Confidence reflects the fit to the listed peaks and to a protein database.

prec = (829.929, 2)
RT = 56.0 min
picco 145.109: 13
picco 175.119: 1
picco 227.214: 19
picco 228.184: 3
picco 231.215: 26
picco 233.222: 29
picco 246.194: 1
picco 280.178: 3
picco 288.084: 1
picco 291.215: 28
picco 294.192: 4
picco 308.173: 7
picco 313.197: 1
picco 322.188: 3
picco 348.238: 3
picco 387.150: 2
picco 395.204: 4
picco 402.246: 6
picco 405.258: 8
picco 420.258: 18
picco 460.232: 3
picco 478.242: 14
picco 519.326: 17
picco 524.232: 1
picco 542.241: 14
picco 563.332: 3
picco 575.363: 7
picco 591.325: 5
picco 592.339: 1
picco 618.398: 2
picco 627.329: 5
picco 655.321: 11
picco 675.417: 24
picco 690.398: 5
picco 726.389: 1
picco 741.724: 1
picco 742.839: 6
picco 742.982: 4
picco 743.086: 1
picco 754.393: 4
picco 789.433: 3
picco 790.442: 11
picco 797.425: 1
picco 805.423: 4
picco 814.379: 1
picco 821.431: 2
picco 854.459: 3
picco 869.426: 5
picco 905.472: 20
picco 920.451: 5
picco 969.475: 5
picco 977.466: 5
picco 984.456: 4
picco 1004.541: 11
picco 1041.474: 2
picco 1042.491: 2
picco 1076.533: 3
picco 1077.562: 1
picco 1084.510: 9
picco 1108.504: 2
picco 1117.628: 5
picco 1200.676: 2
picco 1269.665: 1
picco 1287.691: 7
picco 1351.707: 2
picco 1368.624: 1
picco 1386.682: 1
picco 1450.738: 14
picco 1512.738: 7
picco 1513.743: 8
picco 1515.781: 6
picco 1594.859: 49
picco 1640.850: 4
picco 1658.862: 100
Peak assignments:
parent: 1658.862
y(1): 291.215
y(5): 675.417
y(7): 905.472
y(2): 420.258
y(3): 519.326
b(3): 542.241
b(3)-CH4SO: 478.242
whole tag: 145.109
y(6): 790.442
b(4): 655.321
y(8): 1004.541
b(1): 308.173
y(11)-CH4SO: 1287.691
y(2)-H2O: 402.246
b(5)-CH4SO: 690.398
b(6): 869.426
b(4)-CH4SO: 591.325
b(8)-CH4SO: 977.466
a(4): 627.329
y(9): 1117.628
b(7)-CH4SO: 920.451
b(2): 395.204
b(6)-CH4SO: 805.423
b(7): 984.456
b(5): 754.393
b(9)-CH4SO: 1076.533
a(1): 280.178
int. VN(deam)DG: 387.150
b(8): 1041.474
parent-NH3²⁺: 821.431
y(11): 1351.707
y(4): 618.398
int. N(deam)DG: 288.084
b(3)-H2O: 524.232
Putative IDs:
- (itraq4)-YSM(ox)LVN(deam)DGVVEK(itraq4)	99%
Calculated monoisotopic mass: 1657.8477 Da
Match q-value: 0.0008
Precursor neutral mass: 1657.843 Da
Stretches of unproven order: none

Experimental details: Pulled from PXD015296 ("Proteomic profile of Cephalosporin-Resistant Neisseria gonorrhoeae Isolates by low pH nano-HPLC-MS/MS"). The sample under study is from Neisseria gonorrhoeae. Sample details: material: cells; medium: GC agar; time: 20 h growth; extract: whole-cell lysate, tryptic peptides; itraq channels: reference strain ATCC 49226 (114) and three cephalosporin-resistant clinical isolates (115, 116, 117). Cleavage enzyme: trypsin. Spectrometer: Q Exactive.